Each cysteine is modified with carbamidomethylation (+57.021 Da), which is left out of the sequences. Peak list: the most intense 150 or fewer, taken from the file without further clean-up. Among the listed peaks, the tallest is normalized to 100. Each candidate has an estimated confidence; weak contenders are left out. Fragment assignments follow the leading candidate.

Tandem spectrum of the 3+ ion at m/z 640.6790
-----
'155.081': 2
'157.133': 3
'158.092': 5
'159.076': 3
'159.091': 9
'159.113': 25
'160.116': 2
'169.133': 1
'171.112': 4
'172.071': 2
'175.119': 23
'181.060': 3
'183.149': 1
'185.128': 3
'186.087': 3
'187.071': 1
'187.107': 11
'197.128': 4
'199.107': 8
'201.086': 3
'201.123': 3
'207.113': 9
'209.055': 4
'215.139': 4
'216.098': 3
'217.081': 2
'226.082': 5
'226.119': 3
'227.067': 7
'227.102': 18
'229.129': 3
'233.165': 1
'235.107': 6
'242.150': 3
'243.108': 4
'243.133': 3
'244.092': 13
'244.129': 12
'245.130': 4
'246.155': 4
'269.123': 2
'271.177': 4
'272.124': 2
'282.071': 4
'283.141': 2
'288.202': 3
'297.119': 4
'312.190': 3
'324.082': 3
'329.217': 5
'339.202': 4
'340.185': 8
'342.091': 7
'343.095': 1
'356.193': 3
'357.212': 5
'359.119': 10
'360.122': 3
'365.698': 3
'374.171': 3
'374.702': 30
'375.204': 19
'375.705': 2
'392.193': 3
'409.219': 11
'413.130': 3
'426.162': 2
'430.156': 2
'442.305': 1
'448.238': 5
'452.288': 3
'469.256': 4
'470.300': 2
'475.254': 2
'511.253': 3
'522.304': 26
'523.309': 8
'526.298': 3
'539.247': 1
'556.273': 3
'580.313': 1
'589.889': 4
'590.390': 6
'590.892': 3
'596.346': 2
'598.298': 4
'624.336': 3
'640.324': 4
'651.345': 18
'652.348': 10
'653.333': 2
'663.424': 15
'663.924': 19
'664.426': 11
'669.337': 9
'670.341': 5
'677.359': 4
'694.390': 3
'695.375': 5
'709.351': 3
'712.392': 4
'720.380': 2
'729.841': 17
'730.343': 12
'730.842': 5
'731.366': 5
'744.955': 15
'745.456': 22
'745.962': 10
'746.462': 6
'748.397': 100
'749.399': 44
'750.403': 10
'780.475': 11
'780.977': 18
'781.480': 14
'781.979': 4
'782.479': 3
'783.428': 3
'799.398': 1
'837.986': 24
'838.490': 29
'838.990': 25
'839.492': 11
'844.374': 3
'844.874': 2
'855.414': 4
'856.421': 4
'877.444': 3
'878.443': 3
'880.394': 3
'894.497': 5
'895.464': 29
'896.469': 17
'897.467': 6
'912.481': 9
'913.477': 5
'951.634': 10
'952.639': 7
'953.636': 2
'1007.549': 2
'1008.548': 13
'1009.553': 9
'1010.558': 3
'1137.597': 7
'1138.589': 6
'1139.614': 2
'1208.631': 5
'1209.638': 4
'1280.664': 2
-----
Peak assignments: 158.092 [y1-NH3], 159.113 [a2], 160.116 [a2+i], 171.112 [int(GL)], 172.071 [int(GN)], 175.119 [y1], 186.087 [int(NA)], 187.107 [b2], 199.107 [int(PE-CO)], 201.086 [int(AE)], 207.113 [int(YA-CO)], 215.139 [int(EI-CO)], 226.119 [b3-H2O], 227.102 [int(PE)], 229.129 [y2-NH3], 235.107 [int(YA)], 243.108 [int(GNA)], 243.133 [int(EI)], 244.129 [b3], 245.130 [int(FP)], 246.155 [y2], 272.124 [int(AAE)], 329.217 [a4], 339.202 [b4-H2O], 340.185 [int(PEI)], 356.193 [int(LGNA)], 357.212 [b4], 365.698 [y6-H2O(2+)], 374.171 [int(FPE)], 374.702 [y6(2+)], 375.204 [y6(2+)+i], 375.705 [y6(2+)+2i], 392.193 [y3-NH3], 409.219 [y3], 442.305 [a5], 448.238 [y7(2+)], 452.288 [b5-H2O], 470.300 [b5], 522.304 [y4], 523.309 [y4+i], 624.336 [b7-NH3], 651.345 [y5], 652.348 [y5+i], 694.390 [b8-H2O], 695.375 [b8-NH3], 712.392 [b8], 731.366 [y6-NH3], 748.397 [y6], 749.399 [y6+i], 750.403 [y6+2i], 783.428 [b9], 895.464 [y7], 896.469 [y7+i], 897.467 [y7+2i], 912.481 [b10], 913.477 [b10+i], 1007.549 [b11-H2O], 1008.548 [y8], 1009.553 [y8+i], 1010.558 [y8+2i], 1137.597 [y9], 1208.631 [y10], 1209.638 [y10+i]
Possible peptides:
1. SVGLLGNAAEIFPEIYAR, 99%
Modified residues: none
Molecular formula: C88H138N22O26
Calculated monoisotopic mass: 1919.0153 Da
Precursor error: -0.0 ppm
Share of listed intensity explained: 54%
Backbone bonds with an ion: 14 of 17
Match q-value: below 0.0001
Protein match: Urocanate hydratase (hutU, Q5LRD6)
Position in protein: 235-252
Protein's organism: Ruegeria pomeroyi
Residues the ladder does not order: S1-V2, G6-A8

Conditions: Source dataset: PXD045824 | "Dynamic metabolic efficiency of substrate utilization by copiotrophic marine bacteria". The study covers Alteromonas macleodii and Ruegeria pomeroyi DSS-3. Experimental condition: strain: DSS-3; material: cells; medium: glucose + acetate. Proteolysis was carried out with trypsin. The mass spectrometer was Orbitrap Fusion.